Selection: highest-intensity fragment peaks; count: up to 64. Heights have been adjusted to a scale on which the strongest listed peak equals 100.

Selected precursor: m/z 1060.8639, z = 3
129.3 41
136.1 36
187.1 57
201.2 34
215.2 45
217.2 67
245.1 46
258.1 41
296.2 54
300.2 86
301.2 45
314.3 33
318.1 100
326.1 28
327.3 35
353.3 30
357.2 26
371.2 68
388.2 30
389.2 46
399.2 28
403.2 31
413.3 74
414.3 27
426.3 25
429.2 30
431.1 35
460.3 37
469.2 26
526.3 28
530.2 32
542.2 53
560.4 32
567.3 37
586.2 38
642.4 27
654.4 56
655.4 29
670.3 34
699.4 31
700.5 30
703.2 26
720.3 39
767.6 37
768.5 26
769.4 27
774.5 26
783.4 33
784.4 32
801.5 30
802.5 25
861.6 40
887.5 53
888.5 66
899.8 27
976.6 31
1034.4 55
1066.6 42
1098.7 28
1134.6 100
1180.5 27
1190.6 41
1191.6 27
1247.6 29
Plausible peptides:
  SETIEQLIAEDETLDANELGEILH(cam)AIEK [fairly high]
Mods: carbamidomethylation on H24
Share of listed intensity explained: 29%
Backbone bonds with an ion: 15 of 27
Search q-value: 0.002
Observed mass: 3179.570 Da
Fragment matches: {"389.2": "y3", "460.3": "y4", "654.4": "y5", "767.6": "y6", "1066.6": "y9", "861.6": "y15²⁺", "976.6": "y17²⁺", "1034.4": "y18²⁺", "1098.7": "y19²⁺", "1190.6": "y21²⁺", "1247.6": "y22²⁺", "217.2": "b2", "318.1": "b3", "431.1": "b4", "560.4": "b5", "801.5": "b7", "655.4": "y5 iso1"}

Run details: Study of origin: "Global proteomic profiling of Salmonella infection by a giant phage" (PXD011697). The sample: organism: Salmonella enterica serovar Typhimurium; material: cells; medium: M9CA medium with glucose. The digesting enzyme was trypsin. Instrument | Orbitrap Fusion Lumos. Fragment m/z values are accurate only to about 0.5.